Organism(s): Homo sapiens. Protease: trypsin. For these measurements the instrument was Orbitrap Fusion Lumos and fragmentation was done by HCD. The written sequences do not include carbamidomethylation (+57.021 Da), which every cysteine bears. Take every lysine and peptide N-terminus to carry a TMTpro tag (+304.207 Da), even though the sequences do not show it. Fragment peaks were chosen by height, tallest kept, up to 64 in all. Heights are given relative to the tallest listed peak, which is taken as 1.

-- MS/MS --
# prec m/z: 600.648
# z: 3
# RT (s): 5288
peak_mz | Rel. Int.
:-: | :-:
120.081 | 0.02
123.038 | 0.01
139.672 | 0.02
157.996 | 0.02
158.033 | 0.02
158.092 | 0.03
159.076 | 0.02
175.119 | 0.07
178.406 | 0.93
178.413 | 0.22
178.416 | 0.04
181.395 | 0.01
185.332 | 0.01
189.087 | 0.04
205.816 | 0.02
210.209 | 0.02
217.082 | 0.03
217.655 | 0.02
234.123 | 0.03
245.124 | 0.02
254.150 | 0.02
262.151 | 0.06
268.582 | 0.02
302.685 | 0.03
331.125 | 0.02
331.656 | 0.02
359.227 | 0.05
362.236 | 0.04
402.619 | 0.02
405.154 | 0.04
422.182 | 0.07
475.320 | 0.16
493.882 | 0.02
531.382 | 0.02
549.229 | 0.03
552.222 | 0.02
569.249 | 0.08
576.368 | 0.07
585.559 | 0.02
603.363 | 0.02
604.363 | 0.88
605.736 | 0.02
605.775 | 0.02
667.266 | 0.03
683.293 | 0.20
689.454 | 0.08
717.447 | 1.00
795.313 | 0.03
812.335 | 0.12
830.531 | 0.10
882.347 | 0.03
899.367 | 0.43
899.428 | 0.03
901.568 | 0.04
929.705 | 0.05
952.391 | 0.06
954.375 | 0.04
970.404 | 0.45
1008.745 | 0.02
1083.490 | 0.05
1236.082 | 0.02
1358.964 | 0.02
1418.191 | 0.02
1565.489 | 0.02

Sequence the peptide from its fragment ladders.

Precursor record: m/z 600.648 | charge 3+ | neutral mass 1798.922 Da.

From a start of water plus a proton (19.018), the y ions read from the C-terminal end:
y1 175.119: +156.101 = R
y2 262.151: +87.032 = S
y3 422.182: +160.031 = C(+57.02)
y4 569.249: +147.067 = F
y5 683.293: +114.044 = N
y6 812.335: +129.042 = E
y7 899.367: +87.032 = S
y8 970.404: +71.037 = A
y9 1083.490: +113.086 = L/I
Remainder from the last y ion to MH+: 716.44 = a gap (residues unknown)

Take a proton (1.007) as the start and read the b series from the N-terminus:
b1 362.236: +361.229 = G with the terminal +304.21
b2 475.320: +113.084 = L/I
b3 604.363: +129.043 = E
b4 717.447: +113.084 = L/I
b5 830.531: +113.084 = L/I
b6 901.568: +71.037 = A

The spectrum is assigned to GLELIASENFCSR, calculated mass 1798.921 Da. The ladders do not distinguish L from I.

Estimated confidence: 99%
Annotation:
ion	m/z
b4	717.45
b3	604.36
y8	970.40
y7	899.37
y5	683.29
b2	475.32
y6	812.34
b5	830.53
y4	569.25
a4	689.45
a3	576.37
y3	422.18
y1	175.12
y8-H2O	952.39
y2	262.15
y9	1083.49
b6	901.57
internal SE-CO	189.09
b1	362.24
y3-NH3	405.15
y7-NH3	882.35
y6-NH3	795.31
internal SE	217.08
y1-NH3	158.09
imm(F)	120.08
internal SEN	331.13
y4-NH3	552.22
y2-NH3	245.12
internal AS	159.08